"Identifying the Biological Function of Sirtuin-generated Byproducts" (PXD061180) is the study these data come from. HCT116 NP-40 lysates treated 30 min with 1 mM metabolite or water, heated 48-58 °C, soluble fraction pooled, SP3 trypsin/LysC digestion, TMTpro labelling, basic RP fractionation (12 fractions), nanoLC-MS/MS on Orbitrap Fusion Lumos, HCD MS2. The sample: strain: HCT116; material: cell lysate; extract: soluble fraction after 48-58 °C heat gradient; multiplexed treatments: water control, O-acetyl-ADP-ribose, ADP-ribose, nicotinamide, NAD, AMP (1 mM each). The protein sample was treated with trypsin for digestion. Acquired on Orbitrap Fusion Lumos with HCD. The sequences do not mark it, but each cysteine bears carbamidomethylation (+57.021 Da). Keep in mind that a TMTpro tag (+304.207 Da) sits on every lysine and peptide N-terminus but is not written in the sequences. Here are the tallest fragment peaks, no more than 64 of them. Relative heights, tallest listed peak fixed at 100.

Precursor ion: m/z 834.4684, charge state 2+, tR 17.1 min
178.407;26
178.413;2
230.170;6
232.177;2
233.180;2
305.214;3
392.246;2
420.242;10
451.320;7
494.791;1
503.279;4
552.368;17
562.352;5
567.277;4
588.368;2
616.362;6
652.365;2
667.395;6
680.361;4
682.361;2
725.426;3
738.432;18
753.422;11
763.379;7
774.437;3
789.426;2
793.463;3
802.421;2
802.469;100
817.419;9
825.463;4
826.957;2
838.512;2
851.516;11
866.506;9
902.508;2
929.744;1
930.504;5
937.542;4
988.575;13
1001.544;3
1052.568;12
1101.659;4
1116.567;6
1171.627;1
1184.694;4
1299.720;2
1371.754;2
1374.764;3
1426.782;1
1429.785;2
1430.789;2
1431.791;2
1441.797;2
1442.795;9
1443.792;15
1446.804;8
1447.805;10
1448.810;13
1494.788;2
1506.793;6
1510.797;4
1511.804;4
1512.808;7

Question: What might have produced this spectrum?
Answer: DM[Oxidation]IHIADTK
Confidence in the match: near certain

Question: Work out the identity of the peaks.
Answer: whole tag 305.214, a1 392.246, b1 420.242, y1 451.320, y6++ 494.791, b2-CH4SO 503.279, y2 552.368, b2 567.277, b3-CH4SO 616.362, a3 652.365, y3 667.395, b3 680.361, y4 738.432, b4-CH4SO 753.422, a4 789.426, prec-CH4SO++ 802.469, b4 817.419, prec-H2O++ 825.463, y5 851.516, b5-CH4SO 866.506, a5 902.508, b5 930.504, b6-CH4SO 937.542, y6 988.575, b6 1001.544, b7-CH4SO 1052.568, y7 1101.659, b7 1116.567, y8-CH4SO 1184.694

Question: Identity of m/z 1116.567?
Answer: The ion b7 accounts for m/z 1116.567: the first 7 residues (DMIHIAD), charge 1+.

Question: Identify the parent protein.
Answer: Eukaryotic translation initiation factor 3 subunit L (EIF3L, Q9Y262), residues 526 to 534.

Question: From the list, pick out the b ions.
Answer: b1, b2, b3, b4, b5, b6 and b7.

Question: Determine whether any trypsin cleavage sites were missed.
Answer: It has none.